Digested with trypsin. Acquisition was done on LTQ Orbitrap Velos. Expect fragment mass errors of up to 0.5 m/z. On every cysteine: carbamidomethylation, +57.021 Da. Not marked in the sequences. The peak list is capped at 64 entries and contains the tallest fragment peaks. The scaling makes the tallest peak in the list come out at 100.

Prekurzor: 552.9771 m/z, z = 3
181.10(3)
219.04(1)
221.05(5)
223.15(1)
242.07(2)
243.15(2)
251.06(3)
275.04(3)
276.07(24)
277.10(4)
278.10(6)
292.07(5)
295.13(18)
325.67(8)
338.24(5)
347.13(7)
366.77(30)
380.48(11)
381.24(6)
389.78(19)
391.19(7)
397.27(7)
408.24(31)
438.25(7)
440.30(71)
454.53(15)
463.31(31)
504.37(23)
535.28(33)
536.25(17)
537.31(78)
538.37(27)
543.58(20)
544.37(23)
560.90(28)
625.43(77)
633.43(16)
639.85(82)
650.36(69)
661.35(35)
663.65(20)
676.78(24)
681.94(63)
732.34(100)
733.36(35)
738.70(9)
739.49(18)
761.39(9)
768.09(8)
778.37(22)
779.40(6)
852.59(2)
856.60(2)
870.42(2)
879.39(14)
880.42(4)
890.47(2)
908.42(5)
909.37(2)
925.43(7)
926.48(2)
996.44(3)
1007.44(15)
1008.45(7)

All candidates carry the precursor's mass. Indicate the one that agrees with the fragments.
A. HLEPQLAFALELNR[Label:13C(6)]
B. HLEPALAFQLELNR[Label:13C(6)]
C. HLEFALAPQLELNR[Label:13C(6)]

B. b and y ions matched: 15 for A, 26 for B and 20 for C.

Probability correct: 99%
What each peak is: y(1) 181.10, a(2) 223.15, b(2) 251.06, y(2)-NH3 278.10, y(2) 295.13, y(5)^2 325.67, b(7)^2 366.77, y(6)^2 389.78, y(3)-NH3 391.19, y(3) 408.24, b(8)^2 440.30, y(7)^2 463.31, b(9)^2 504.37, y(4) 537.31, y(4) 13C 538.37, b(10)^2 560.90, b(11)^2 625.43, y(5)-NH3 or a(6) 633.43, y(11)^2 639.85, y(5) 650.36, b(6) 661.35, b(12)^2 681.94, b(7) 732.34, b(7) 13C 733.36, b(13)^2 738.70, y(6)-NH3 761.39, y(6) 778.37, y(6) 13C 779.40, b(8) 879.39, b(8) 13C 880.42, y(7)-NH3 908.42, y(7)-NH3 13C 909.37, y(7) 925.43, y(7) 13C 926.48, y(8) 996.44, b(9) 1007.44, b(9) 13C 1008.45